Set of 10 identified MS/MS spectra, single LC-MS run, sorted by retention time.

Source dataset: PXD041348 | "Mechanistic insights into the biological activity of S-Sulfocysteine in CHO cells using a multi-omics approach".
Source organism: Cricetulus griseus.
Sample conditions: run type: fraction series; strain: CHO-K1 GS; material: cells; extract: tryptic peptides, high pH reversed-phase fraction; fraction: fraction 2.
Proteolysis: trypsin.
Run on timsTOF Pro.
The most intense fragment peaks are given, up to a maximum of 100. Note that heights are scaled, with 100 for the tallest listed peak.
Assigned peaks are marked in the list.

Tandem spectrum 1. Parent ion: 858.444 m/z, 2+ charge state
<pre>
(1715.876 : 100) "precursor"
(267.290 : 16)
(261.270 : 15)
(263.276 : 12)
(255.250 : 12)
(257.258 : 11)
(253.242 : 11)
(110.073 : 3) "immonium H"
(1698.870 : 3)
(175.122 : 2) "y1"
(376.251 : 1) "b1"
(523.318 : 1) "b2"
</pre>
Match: [TMTpro]-AFHNEAQVNPER (0.90)
Monoisotopic mass: 1714.8712 Da
Cleavages seen: 3 of 11

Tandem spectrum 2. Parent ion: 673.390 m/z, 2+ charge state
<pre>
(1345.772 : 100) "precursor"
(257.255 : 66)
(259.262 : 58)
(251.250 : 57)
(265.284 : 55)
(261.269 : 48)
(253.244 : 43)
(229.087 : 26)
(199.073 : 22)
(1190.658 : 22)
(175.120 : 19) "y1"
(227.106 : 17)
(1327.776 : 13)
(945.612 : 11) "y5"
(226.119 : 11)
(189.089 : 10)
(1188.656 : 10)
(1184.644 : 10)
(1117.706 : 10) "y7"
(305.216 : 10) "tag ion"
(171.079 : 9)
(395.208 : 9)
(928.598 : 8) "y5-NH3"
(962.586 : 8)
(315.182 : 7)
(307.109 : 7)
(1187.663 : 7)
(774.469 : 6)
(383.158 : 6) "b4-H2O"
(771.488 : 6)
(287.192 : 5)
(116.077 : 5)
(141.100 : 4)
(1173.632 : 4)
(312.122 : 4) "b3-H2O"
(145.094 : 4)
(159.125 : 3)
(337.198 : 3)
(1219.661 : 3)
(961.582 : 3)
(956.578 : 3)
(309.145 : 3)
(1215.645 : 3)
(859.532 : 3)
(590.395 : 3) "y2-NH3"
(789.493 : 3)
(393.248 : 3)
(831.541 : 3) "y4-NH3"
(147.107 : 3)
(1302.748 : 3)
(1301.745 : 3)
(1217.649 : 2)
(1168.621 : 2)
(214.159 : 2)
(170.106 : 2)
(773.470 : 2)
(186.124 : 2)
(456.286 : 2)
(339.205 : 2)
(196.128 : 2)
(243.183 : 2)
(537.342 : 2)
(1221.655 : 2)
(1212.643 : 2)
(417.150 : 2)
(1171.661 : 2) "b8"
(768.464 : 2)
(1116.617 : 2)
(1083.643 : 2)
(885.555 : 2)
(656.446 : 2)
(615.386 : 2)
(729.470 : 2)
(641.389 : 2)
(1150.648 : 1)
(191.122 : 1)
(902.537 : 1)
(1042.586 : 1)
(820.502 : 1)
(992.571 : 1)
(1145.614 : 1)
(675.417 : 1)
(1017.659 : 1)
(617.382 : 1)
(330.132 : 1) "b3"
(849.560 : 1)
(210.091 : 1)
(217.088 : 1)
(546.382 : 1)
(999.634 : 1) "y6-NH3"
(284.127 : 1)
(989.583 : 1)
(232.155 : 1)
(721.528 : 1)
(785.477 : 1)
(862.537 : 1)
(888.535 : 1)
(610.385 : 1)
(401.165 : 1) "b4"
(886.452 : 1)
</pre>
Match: [Acetyl]-ADTAPQLK[TMTpro]R (0.90)
Monoisotopic mass: 1344.7686 Da
Cleavages seen: 4 of 8

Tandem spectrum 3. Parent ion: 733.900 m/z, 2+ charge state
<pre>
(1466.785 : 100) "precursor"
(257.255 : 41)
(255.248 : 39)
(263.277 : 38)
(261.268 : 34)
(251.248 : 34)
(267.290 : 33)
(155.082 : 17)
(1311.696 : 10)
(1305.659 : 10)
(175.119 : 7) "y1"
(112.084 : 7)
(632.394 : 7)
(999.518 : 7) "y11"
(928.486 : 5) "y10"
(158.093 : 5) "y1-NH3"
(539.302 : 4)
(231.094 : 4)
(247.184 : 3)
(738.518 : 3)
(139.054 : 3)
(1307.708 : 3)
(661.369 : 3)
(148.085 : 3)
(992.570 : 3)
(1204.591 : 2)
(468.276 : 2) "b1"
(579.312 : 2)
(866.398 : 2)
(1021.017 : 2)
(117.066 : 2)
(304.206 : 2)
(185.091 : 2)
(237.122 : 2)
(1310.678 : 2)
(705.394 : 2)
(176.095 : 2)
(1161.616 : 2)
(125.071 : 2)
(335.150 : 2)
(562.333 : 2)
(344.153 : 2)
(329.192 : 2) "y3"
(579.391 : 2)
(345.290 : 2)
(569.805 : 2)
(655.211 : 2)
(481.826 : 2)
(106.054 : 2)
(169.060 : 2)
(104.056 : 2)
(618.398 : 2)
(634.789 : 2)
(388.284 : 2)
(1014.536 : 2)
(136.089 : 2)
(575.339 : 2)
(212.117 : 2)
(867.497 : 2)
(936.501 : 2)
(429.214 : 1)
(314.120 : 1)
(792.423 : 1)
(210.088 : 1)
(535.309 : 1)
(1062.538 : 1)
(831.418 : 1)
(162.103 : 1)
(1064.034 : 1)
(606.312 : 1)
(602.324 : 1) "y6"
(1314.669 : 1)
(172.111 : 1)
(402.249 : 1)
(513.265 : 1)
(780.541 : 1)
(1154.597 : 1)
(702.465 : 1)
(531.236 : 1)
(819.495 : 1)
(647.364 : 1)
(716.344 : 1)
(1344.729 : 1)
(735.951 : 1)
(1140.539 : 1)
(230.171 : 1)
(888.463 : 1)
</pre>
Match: [TMTpro]-YAPGATSVSPGR (0.90)
Monoisotopic mass: 1465.7850 Da
Cleavages seen: 5 of 11

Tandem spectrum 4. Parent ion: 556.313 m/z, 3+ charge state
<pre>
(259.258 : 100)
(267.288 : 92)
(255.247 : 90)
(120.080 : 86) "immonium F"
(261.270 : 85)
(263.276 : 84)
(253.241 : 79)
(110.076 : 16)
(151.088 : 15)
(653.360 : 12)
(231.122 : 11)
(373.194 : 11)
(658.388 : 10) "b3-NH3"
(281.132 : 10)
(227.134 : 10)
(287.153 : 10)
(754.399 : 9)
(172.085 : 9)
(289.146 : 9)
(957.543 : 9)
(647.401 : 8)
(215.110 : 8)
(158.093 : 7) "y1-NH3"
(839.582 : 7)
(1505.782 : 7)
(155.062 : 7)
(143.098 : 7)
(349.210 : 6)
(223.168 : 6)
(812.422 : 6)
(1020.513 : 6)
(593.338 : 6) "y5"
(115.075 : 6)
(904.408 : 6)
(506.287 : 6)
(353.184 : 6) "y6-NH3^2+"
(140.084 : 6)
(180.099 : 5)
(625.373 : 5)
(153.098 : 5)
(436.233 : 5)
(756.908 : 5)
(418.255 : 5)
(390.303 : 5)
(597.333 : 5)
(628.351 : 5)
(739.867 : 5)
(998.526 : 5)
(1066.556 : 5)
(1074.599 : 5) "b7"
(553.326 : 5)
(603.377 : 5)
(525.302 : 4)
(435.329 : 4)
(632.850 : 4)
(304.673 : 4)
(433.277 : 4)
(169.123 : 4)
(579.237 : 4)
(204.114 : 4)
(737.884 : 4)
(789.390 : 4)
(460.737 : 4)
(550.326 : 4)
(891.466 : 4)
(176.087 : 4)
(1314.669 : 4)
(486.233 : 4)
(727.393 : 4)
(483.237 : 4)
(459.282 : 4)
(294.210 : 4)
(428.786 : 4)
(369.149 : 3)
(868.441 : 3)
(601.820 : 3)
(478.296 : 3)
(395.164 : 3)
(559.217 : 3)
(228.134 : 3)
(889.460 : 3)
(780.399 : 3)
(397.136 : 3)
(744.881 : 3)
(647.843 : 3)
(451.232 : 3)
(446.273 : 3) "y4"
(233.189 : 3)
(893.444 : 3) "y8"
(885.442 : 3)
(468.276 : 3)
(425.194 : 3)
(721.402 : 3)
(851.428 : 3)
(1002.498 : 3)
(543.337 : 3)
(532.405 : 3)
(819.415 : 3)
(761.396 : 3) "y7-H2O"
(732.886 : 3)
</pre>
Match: [TMTpro]-RVDVNGEFATVR (0.85)
Monoisotopic mass: 1665.9123 Da
Cleavages seen: 3 of 11

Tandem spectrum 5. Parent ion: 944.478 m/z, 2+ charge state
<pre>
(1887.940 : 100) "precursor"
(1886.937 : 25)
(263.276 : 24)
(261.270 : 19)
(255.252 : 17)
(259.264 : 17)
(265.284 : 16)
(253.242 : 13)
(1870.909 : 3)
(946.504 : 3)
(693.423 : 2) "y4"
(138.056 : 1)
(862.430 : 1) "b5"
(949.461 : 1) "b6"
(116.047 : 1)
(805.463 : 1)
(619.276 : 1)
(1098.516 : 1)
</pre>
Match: [TMTpro]-EEPAMSMDANGK[TMTpro] (0.90)
Monoisotopic mass: 1886.9363 Da
Cleavages seen: 3 of 11

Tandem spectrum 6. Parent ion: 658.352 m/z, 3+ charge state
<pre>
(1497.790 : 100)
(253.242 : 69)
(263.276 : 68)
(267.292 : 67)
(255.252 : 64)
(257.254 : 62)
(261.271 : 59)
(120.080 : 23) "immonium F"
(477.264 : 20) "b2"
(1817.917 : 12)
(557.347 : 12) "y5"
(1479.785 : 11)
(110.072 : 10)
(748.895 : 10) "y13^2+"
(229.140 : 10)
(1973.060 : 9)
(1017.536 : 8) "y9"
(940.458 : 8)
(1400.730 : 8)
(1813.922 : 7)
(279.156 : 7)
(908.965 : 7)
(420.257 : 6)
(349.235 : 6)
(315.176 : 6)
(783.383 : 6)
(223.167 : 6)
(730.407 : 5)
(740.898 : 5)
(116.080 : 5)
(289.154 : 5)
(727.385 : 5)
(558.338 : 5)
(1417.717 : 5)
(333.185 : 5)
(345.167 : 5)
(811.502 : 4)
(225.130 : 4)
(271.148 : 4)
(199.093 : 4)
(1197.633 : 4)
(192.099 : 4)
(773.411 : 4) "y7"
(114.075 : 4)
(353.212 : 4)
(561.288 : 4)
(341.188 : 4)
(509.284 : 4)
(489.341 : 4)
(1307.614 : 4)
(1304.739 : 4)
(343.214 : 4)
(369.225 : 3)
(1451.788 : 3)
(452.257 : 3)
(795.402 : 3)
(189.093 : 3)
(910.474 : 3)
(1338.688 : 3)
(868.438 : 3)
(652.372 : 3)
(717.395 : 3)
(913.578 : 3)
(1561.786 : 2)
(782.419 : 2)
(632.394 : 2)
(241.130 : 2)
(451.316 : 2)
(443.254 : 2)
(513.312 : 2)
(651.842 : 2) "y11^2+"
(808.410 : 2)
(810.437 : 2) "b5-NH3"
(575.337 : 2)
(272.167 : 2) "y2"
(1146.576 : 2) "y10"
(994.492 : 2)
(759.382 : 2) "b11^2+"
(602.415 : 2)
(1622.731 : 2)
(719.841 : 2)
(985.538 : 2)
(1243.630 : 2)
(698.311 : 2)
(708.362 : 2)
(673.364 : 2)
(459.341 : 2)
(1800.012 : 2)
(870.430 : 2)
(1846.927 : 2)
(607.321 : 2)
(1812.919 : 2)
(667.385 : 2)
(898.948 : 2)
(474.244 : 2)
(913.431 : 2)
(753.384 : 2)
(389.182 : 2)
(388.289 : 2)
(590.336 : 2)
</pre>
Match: [TMTpro]-GDPPREPFTDTALPR (0.90)
Monoisotopic mass: 1972.0339 Da
Cleavages seen: 8 of 14

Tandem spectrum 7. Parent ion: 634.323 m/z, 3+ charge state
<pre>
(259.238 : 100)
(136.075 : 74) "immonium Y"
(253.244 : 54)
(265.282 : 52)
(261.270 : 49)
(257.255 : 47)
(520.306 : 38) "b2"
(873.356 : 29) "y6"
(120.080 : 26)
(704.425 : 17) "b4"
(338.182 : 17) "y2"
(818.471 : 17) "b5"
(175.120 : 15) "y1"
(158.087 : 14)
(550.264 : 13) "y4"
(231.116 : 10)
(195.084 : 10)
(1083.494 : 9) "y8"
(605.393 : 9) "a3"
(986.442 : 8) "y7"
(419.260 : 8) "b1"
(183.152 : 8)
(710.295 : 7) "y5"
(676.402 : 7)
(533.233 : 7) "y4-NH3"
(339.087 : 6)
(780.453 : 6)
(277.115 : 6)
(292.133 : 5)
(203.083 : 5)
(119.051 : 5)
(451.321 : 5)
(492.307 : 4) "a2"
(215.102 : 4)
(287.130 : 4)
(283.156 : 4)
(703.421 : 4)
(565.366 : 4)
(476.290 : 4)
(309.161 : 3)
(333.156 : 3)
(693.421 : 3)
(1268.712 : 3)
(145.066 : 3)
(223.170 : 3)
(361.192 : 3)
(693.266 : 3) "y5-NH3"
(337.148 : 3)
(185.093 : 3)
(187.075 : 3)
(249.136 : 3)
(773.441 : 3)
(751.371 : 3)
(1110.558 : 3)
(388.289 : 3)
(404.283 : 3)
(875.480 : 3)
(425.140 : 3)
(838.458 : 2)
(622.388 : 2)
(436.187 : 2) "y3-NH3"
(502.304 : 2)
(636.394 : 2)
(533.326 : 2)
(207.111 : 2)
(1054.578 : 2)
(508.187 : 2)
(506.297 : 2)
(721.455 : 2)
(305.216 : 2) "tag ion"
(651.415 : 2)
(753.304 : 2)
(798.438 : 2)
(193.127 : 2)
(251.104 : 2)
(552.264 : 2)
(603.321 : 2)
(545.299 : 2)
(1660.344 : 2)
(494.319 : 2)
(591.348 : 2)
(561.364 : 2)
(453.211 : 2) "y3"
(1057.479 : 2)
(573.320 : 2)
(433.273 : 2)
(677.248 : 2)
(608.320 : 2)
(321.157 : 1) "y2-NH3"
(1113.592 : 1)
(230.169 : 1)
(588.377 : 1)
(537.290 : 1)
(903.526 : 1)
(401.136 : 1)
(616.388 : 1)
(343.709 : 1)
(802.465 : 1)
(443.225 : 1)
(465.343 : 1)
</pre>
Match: [TMTpro]-NTLANPLYC[Carbamidomethyl]PDYR (0.99)
Monoisotopic mass: 1899.9474 Da
Cleavages seen: 11 of 12

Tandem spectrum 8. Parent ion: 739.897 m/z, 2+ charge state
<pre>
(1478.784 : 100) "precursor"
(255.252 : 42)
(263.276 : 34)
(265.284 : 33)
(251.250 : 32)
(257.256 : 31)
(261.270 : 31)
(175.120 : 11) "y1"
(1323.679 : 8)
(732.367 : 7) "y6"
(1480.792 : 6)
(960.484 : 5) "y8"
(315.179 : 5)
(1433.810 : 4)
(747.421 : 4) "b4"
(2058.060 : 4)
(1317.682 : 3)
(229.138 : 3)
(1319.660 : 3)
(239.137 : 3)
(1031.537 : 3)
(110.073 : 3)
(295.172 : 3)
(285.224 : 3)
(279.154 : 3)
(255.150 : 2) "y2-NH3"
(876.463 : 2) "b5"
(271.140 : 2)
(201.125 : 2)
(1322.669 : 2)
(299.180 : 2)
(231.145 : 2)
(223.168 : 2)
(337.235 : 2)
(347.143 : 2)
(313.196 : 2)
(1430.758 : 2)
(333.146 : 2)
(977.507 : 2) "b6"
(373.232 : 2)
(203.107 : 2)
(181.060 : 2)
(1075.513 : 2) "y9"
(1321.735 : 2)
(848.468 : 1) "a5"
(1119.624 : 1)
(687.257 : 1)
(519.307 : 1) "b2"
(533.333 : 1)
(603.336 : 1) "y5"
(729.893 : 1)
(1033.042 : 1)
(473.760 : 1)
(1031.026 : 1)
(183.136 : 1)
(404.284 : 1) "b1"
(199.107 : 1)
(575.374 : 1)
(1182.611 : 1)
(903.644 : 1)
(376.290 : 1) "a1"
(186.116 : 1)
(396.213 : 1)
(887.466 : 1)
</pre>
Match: [TMTpro]-VDLDETMVPR (0.90)
Monoisotopic mass: 1477.7771 Da
Cleavages seen: 6 of 9

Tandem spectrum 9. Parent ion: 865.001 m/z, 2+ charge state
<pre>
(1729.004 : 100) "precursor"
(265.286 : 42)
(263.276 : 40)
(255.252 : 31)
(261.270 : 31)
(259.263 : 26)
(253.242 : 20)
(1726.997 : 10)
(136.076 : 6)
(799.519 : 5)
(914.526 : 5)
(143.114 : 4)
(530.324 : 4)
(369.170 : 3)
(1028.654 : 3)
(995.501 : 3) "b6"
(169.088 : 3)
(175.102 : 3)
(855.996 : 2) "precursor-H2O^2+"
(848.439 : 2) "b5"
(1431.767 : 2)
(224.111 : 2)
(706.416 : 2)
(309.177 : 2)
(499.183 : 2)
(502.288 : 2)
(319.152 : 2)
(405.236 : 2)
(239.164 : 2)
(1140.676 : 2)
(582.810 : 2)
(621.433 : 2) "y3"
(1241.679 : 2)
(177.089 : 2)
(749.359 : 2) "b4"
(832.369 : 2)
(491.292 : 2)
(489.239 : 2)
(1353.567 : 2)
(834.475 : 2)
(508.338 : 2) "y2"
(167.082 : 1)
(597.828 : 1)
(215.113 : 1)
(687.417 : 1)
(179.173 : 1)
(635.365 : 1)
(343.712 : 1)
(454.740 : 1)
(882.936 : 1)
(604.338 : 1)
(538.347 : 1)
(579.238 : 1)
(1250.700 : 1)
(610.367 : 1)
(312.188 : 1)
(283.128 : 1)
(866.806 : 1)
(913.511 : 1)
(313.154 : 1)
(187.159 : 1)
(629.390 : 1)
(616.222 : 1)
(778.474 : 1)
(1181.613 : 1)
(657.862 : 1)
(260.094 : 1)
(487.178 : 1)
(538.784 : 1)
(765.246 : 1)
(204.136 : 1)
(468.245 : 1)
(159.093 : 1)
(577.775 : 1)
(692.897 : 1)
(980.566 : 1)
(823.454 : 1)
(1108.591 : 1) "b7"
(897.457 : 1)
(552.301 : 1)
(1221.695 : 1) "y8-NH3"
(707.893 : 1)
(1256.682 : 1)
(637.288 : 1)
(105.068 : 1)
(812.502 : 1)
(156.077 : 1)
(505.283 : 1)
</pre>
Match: [TMTpro]-GEEEVFLIGK[TMTpro] (0.90)
Monoisotopic mass: 1727.9955 Da
Cleavages seen: 5 of 9

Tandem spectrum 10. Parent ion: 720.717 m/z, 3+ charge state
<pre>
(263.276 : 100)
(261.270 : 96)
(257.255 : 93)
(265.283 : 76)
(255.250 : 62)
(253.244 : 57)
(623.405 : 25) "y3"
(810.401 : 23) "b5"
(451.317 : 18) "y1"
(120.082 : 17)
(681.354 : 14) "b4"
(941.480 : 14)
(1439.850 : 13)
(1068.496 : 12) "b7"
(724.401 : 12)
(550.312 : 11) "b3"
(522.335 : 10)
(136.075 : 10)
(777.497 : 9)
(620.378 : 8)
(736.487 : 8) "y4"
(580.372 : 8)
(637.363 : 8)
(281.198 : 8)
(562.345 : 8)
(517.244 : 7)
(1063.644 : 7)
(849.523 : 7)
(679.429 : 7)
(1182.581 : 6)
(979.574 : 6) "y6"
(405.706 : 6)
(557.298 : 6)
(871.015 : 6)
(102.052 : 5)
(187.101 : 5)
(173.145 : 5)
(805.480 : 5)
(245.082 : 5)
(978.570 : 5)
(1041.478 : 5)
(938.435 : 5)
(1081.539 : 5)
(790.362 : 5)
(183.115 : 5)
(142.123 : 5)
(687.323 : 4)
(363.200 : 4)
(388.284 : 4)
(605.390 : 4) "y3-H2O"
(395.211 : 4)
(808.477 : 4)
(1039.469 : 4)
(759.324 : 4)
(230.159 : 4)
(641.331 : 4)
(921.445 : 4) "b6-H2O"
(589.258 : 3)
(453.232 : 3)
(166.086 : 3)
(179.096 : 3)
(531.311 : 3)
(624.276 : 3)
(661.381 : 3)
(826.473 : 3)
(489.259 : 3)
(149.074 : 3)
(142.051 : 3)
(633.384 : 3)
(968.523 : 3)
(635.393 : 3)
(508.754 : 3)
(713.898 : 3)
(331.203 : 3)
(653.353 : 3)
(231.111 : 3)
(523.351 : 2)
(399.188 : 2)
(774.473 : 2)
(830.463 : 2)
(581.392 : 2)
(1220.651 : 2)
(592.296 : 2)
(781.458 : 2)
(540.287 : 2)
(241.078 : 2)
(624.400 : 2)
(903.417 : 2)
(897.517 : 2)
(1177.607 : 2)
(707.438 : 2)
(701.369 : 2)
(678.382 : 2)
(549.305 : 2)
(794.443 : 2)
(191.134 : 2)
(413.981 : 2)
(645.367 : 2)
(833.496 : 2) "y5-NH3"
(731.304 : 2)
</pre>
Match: [TMTpro]-GSTMEEELENITAK[TMTpro] (0.90)
Monoisotopic mass: 2159.1277 Da
Cleavages seen: 8 of 13